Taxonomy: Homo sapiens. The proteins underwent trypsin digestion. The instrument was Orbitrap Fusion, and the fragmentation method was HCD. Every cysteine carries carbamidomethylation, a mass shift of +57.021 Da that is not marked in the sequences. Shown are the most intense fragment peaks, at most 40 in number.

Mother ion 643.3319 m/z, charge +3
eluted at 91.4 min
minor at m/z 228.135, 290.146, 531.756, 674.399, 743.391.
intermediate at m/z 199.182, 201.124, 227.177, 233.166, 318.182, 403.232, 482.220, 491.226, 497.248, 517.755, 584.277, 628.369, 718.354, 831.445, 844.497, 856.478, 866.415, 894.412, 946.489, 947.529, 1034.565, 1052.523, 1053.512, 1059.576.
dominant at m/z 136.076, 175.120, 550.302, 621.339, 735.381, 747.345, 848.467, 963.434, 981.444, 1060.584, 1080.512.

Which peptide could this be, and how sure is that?
- RQPDSYFSVLNAFIDR [99%]

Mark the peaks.
175.120 (y1) | 290.146 (y2) | 403.232 (y3) | 550.302 (y4) | 621.339 (y5) | 735.381 (y6) | 848.467 (y7) | 947.529 (y8) | 1034.565 (y9) | 497.248 (b4) | 584.277 (b5) | 747.345 (b6) | 894.412 (b7) | 981.444 (b8) | 491.226 (b8²⁺) | 1080.512 (b9) | 718.354 (y6-NH3) | 831.445 (y7-NH3) | 963.434 (b8-H2O) | 482.220 (b8-H2O²⁺) | 531.756 (b9-H2O²⁺) | 866.415 (a7) | 1052.523 (a9) | 228.135 (internal LN) | 136.076 (imm Y)

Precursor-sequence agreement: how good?
The deviation from the calculated m/z of 643.3269 is +7.8 ppm.

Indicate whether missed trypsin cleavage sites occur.
Missed cleavage count: 1; located after R1.

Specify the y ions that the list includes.
y1, y2, y3, y4, y5, y6, y7, y8 and y9.

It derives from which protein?
Cysteine protease ATG4B (ATG4B, Q9Y4P1), residues 103 to 118.